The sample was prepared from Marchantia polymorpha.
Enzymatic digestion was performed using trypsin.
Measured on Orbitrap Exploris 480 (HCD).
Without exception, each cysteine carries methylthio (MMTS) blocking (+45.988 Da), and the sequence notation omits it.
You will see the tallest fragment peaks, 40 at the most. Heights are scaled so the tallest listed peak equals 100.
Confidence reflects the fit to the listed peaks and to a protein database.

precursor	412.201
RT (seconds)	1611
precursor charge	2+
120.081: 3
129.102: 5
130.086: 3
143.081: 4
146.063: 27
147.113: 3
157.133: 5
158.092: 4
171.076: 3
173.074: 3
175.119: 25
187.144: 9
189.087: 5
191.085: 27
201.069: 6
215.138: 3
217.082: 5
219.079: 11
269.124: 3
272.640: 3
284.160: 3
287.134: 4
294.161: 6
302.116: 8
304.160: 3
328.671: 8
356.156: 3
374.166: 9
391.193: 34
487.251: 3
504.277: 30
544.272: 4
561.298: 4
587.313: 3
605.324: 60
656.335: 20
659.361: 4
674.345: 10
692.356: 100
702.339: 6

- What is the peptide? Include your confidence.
  MSTLSER
Certainty: near certain
Other possibilities: n/a

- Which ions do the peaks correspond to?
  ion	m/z
y1-NH3	158.092
int ST-H2O	171.076
y1	175.119
int TL-CO	187.144
int ST	189.087
a2	191.085
b2-H2O	201.069
int TL	215.138
int SE	217.082
b2	219.079
y2-NH3	287.134
y5-H2O²⁺	294.161
b3-H2O	302.116
y2	304.160
y3-NH3	374.166
y3	391.193
y4-NH3	487.251
y4	504.277
y5-H2O	587.313
y5	605.324
y6-H2O	674.345
y6	692.356

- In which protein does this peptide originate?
  Kinesin motor domain-containing protein (AXG93_3242s1210, A0A176WHD9), residues 1055 to 1061 (shared; other genes: 1).